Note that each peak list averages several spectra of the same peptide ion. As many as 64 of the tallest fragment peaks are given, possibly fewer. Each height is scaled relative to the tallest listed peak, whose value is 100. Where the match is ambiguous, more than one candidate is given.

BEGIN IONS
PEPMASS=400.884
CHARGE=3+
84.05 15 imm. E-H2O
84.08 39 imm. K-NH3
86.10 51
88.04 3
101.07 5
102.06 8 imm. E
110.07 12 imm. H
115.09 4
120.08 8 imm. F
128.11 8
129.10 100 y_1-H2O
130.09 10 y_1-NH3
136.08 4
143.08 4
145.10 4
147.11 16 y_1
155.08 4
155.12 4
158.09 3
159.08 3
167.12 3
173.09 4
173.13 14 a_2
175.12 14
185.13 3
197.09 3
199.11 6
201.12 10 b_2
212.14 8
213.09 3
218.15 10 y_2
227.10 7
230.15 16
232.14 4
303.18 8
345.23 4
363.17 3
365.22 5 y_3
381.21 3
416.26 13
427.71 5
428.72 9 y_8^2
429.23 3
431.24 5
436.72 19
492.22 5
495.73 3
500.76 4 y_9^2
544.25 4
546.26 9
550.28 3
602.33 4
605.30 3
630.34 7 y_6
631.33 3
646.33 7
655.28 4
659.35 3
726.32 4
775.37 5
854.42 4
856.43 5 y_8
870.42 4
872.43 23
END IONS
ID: VTK[+15.9949]PEAGHFAK
Conf.: confident, 99%
Modifications: oxidation on K3; Formula: C54H85N15O16; Theoretical neutral mass: 1199.6299 Da; Bond coverage: 6 of 10; Protein's organism: Escherichia coli; Order not shown by the fragments: V1-T2, P4-E5, A6-H8

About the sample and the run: Biological source: Escherichia coli. The method of fragmentation was HCD.